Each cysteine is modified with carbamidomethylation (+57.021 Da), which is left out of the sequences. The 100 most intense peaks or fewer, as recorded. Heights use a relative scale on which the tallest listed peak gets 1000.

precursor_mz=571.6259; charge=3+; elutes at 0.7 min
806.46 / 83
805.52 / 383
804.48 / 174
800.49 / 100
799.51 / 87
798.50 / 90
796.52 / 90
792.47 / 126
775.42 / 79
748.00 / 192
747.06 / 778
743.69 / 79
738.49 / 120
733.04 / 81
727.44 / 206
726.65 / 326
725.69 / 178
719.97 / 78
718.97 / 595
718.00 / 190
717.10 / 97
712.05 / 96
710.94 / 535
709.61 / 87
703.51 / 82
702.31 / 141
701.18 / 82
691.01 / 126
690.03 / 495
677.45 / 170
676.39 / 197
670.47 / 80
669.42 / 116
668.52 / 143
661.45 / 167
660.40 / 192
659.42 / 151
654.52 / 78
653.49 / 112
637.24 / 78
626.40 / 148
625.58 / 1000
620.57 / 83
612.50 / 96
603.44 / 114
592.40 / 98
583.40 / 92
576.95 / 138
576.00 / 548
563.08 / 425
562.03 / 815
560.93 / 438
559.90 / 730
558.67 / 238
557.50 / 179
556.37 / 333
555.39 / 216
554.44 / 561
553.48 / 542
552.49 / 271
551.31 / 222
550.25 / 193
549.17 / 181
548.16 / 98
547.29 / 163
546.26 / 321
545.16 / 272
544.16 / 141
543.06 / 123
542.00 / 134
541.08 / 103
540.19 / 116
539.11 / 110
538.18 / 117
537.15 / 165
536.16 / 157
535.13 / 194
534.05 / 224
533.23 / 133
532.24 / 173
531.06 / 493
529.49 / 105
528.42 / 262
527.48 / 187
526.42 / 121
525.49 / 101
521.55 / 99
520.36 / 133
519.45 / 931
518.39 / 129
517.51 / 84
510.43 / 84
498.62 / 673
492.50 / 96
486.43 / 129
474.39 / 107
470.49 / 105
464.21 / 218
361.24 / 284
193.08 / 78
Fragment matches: y8 (798.50), y11 2+ +PAA (519.45), y12 2+ +L (576.00), y13 2+ +V (625.58), y14 2+ +E (690.03), y15 2+ +N (747.06), y15 3+ (498.62), b4 (464.21), b6 +VL (676.39), a2 (193.08)
Top candidate: GYNEVLPAAGATHSAVR (0.99)
Modified residues: none; Calculated mass: 1711.8642 Da; Precursor error: -4.8 ppm; Intensity explained: 23%; Measured neutral mass: 1711.856 Da; Order taken from the database: G1-Y2, P7-A9, G10-R17

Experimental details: Digestion: trypsin. These spectra were measured on LTQ Orbitrap Velos. Expect fragment mass errors of up to 0.5 m/z.